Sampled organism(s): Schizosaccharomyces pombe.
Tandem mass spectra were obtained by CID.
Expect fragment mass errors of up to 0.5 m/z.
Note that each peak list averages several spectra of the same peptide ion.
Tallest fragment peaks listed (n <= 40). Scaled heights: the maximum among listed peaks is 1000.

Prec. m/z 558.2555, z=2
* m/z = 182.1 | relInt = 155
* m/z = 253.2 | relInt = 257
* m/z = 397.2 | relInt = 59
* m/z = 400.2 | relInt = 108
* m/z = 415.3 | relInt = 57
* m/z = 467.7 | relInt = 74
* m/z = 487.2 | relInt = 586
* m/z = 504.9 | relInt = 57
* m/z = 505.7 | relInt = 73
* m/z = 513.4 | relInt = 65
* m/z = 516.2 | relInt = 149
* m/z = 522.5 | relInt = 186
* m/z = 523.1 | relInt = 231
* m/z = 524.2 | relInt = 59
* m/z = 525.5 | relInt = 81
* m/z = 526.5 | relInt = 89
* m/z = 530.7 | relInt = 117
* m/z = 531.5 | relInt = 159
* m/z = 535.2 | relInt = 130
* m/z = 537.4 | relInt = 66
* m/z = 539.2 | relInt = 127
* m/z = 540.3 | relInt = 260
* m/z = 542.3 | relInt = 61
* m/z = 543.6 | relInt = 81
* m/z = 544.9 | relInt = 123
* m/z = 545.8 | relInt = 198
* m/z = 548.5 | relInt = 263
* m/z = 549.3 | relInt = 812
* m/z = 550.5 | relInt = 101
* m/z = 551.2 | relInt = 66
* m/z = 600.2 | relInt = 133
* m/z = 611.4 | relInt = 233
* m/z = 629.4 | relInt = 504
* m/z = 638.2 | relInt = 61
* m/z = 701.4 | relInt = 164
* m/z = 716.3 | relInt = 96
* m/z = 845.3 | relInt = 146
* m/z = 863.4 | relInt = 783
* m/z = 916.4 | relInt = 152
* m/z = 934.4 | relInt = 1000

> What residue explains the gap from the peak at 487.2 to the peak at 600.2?
The two peaks differ by 113.0; this matches leucine or isoleucine (L/I), residue mass 113.1.

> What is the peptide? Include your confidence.
AGAGSATLSM(+15.99)AY
Probability: 99%

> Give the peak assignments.
934.4 -> b(11)+ | 549.3 -> precursor-H2O++ | 863.4 -> b(10)+ | 487.2 -> y(4)+ | 629.4 -> b(8)+ | 253.2 -> y(2)+ | 611.4 -> b(8)-H2O+ | 701.4 -> y(6)+ | 182.1 -> y(1)+ or b(3)-H2O+ | 916.4 -> y(9)+ | 516.2 -> b(7)+ | 845.3 -> b(10)-H2O+ | 600.2 -> y(5)+ | 400.2 -> y(3)+ | 716.3 -> b(9)+ | 397.2 -> b(6)-H2O+ | 415.3 -> b(6)+

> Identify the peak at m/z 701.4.
That's y(6)+ at m/z 701.4, in other words the last 6 residues (TLSMAY), charge 1+.